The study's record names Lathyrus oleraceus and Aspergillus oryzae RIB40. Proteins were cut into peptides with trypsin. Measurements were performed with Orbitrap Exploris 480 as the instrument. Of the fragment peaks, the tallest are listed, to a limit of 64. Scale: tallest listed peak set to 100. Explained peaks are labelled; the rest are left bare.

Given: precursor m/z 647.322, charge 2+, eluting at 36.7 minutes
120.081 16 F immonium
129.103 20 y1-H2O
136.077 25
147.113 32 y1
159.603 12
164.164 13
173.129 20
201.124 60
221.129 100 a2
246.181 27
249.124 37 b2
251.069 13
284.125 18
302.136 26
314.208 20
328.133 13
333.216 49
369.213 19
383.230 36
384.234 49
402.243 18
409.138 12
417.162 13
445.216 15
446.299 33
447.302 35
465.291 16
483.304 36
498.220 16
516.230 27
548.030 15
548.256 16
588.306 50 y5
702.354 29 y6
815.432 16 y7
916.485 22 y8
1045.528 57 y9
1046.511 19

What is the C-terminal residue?
K, that is, lysine.

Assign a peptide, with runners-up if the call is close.
TFETINPTNEK
Estimated probability: 99%
Next best: nothing close

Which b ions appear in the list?
b2.